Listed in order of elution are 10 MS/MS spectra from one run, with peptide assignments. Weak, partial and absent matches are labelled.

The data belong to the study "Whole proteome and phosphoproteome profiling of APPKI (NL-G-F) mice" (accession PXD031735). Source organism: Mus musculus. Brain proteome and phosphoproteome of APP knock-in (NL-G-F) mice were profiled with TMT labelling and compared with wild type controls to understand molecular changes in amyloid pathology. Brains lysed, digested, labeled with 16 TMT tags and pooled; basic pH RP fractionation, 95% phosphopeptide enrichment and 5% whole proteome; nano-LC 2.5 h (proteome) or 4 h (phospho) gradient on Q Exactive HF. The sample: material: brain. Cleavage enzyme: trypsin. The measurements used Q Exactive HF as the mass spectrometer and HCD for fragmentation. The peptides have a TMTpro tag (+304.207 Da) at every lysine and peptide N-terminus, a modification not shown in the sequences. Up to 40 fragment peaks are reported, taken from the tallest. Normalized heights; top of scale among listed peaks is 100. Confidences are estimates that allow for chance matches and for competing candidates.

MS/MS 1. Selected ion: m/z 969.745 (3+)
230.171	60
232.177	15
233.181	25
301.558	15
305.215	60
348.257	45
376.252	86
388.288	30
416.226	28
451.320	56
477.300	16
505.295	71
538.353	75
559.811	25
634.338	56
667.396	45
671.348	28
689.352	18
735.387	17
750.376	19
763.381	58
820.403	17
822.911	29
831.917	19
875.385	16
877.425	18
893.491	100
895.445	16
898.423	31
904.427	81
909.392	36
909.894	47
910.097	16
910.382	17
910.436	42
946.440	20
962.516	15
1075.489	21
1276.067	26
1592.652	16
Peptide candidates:
1. AEEEGGSEEEGS(ph)DRS(ph)PQ(deam)ESK at M+1: 90%
Identified fragments: tag ion 305.22, a1 348.26, b1 376.25, y1 451.32, a2 477.30, b2 505.30, y2 538.35, y7-H3PO4++ 559.81, b3 634.34, y3 667.40, a4 735.39, b4 763.38, b5 820.40, b6 877.43, y5 893.49, b7-H2O 946.44, y6-H3PO4 962.52, b8-H2O 1075.49, b13-H3PO4 1592.65

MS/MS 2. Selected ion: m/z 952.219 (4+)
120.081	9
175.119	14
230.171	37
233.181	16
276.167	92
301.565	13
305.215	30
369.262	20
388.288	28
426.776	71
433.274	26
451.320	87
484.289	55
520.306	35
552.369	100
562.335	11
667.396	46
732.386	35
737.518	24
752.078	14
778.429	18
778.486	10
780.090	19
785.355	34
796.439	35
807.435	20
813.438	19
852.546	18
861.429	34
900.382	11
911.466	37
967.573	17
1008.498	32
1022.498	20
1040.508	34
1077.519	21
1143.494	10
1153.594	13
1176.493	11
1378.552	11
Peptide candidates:
1. KN(deam)DGVKESSESTNT(ph)T(ph)IEDEDTK at M+1: 90%
Identified fragments: tag ion 305.22, b1++ 369.26, b2++ 426.78, y1 451.32, b3++ 484.29, y2 552.37, b5++ 562.34, y3 667.40, b1 737.52, y4-H2O 778.43, b6++ 778.49, y4 796.44, b2 852.55, y5 911.47, b3 967.57, y6-H2O 1022.50, y6 1040.51, y7 1153.59

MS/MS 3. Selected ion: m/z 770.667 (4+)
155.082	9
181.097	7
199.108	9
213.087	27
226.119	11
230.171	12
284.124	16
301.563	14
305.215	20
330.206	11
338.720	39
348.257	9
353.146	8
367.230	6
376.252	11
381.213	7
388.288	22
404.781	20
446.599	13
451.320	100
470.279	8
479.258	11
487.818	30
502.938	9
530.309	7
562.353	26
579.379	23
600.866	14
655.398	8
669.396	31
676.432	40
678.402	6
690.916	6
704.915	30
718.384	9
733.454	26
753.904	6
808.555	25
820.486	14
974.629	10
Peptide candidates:
1. AKPS(ph)PEHAPTISAPDASGPQK at M+1: 99%
Identified fragments: internal-GP 155.08, internal-PT-H2O 181.10, internal-PT 199.11, internal-PD 213.09, internal-PQ 226.12, internal-APD 284.12, tag ion 305.22, y3-NH3++ 330.21, y3++ 338.72, a1 348.26, y4++ 367.23, b1 376.25, b2++ 404.78, y1 451.32, b7+++ 479.26, b4-H3PO4++ 487.82, b8+++ 502.94, y2-NH3 562.35, y2 579.38, b6-H3PO4++ 600.87, b7-H3PO4++ 669.40, y3 676.43, b8-H3PO4++ 704.92, b7++ 718.38, y4 733.45, b8++ 753.90, b2 808.56, y5 820.49, b4-H3PO4 974.63

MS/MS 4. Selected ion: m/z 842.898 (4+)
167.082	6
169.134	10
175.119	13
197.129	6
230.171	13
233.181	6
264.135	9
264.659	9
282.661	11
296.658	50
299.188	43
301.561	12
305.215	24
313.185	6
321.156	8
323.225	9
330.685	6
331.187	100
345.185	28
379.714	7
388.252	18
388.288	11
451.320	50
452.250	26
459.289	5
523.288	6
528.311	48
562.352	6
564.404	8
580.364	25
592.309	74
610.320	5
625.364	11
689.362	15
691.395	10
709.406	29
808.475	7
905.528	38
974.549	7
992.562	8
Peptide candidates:
1. M(ox)AS(ph)PPPSGPPSAAHT(ph)PFHQSPVEEK at M+1: 45%
2. M(ox)AS(ph)PPPSGPPSAAHTPFHQS(ph)PVEEK at M+1: 25%
3. M(ox)AS(ph)PPPS(ph)GPPSAAHTPFHQSPVEEK at M+1: 5%
4. M(ox)AS(ph)PPPSGPPS(ph)AAHTPFHQSPVEEK at M+1: 5%
Identified fragments for the first candidate: tag ion 305.22, y1 451.32, b1 452.25, b2-CH4SO 459.29, b2 523.29, y2-H2O 562.35, y2 580.36, b3-H3PO4 592.31, b4-H3PO4 689.36, y3-H2O 691.40, y3 709.41, y4 808.48, y5 905.53, y6-H2O 974.55, y6 992.56

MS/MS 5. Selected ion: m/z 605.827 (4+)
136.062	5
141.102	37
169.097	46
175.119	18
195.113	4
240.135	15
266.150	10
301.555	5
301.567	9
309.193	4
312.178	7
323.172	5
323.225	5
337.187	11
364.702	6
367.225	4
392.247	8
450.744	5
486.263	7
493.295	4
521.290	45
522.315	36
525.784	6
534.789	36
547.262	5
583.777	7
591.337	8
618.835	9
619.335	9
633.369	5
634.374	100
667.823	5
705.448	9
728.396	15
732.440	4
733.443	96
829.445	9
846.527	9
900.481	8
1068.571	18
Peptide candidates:
1. SELVLAPAPAPAATHS(ph)PLHR at M+1: 99%
Identified fragments: internal-AP-CO 141.10, internal-AP 169.10, y1 175.12, internal-APA 240.14, internal-PAP 266.15, y2 312.18, internal-APAP 337.19, y6-H3PO4++ 364.70, b1 392.25, y8-H3PO4++ 450.74, y9-H3PO4++ 486.26, a2 493.30, b2 521.29, y4 522.32, y10-H3PO4++ 534.79, y10++ 583.78, y5-H3PO4 591.34, y12-H3PO4++ 618.84, y12-H3PO4++ isotope 619.34, b3 634.37, y12++ 667.82, a4 705.45, y6-H3PO4 728.40, b4 733.44, y7-H3PO4 829.45, b5 846.53, y8-H3PO4 900.48, y10-H3PO4 1068.57

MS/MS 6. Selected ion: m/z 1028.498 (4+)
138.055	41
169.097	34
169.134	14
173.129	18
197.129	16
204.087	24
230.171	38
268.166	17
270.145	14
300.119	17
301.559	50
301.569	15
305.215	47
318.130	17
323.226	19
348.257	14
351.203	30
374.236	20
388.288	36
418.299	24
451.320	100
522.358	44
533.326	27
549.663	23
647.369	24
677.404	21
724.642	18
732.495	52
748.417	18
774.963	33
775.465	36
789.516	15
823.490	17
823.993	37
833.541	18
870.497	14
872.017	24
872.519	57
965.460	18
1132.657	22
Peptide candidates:
1. T(ph)PAVPPVSEDDEDDDDDATPPPVIAPRPEHTK: 30%
2. TPAVPPVSEDDEDDDDDAT(ph)PPPVIAPRPEHTK: 15%
3. TPAVPPVS(ph)EDDEDDDDDATPPPVIAPRPEHTK: 15%
Identified fragments for the first candidate: tag ion 305.22, y1 451.32, y11++ 774.96, y11++ isotope 775.47, y12++ 823.49, y13++ 872.02

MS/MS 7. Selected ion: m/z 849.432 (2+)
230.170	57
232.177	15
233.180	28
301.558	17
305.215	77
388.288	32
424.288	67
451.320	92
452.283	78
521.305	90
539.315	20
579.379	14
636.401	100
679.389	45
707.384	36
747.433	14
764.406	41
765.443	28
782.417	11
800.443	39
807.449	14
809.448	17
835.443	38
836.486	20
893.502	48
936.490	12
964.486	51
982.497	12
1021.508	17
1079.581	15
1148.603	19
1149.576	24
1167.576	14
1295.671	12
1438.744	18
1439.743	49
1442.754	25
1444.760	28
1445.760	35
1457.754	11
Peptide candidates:
1. FS(ph)WGAEGQK: 99%
Identified fragments: tag ion 305.22, a1 424.29, y1 451.32, b1 452.28, b2-H3PO4 521.31, y2 579.38, y3 636.40, b3-H3PO4 707.38, y4-H2O 747.43, b4-H3PO4 764.41, y4 765.44, prec-H3PO4++ 800.44, b5-H3PO4 835.44, y5 836.49, y6 893.50, b6-H3PO4 964.49, b7-H3PO4 1021.51, y7 1079.58, y8-H3PO4 1148.60, b8-H3PO4 1149.58

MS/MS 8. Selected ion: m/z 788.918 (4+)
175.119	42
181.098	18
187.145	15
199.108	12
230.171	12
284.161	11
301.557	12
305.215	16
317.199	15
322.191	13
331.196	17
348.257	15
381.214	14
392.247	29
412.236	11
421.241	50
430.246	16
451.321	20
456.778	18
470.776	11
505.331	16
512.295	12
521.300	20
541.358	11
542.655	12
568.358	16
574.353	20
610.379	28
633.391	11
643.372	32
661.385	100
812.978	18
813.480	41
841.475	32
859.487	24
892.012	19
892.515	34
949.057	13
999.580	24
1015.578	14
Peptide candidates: none found

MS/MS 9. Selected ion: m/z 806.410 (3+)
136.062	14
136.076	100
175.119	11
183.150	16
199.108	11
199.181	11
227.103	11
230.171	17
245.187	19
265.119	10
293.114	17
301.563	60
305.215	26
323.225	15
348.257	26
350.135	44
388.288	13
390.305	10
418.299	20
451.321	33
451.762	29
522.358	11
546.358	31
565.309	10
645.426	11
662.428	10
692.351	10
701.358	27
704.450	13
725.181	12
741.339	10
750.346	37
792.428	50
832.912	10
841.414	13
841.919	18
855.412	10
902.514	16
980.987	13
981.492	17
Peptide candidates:
1. SRRES(ph)PESEGPIYEGLIL at M+1: 85%
Identified fragments: imm. Y 136.08, y2 245.19, tag ion 305.22, internal-YEG 350.14, b5-H3PO4++ 451.76, b10-H3PO4++ 701.36, b3 704.45, b10-H2O++ 741.34, b10++ 750.35, b12++ 855.41, b5-H3PO4 902.51, b15-H3PO4++ 980.99, b15-H3PO4++ isotope 981.49

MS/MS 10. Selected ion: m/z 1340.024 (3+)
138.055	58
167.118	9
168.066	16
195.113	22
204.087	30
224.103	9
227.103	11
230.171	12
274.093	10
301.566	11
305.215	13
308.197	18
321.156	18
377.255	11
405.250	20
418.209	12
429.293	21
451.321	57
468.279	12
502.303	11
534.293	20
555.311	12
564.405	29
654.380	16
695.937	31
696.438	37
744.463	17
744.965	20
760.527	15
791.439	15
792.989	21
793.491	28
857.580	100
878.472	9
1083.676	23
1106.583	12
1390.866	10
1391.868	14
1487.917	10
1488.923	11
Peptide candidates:
1. YSVHSIDTAATSTT(ph)PPGS(ph)PPPPPPLPEPPVLK at M+2: 25%
2. YSVHSIDT(ph)AATSTTPPGS(ph)PPPPPPLPEPPVLK at M+2: 10%
3. YSVHSIDTAATS(ph)TTPPGS(ph)PPPPPPLPEPPVLK at M+2: 10%
4. YSVHSIDT(ph)AATSTT(ph)PPGSPPPPPPLPEPPVLK at M+2: 5%
Identified fragments for the first candidate: internal-PP-CO 167.12, internal-PP 195.11, internal-PE 227.10, tag ion 305.22, internal-PPL 308.20, internal-PPPL 405.25, y5++ 429.29, y1 451.32, b1 468.28, internal-PPPPL 502.30, internal-PPLPE 534.29, b2 555.31, y2 564.41, b3 654.38, y10++ 695.94, y10++ isotope 696.44, y11++ 744.46, y11++ isotope 744.97, y4 760.53, b4 791.44, y12++ 792.99, y12++ isotope 793.49, y5 857.58, b5 878.47, y7 1083.68, b7 1106.58, y10 1390.87, y10 isotope 1391.87, y11 1487.92, y11 isotope 1488.92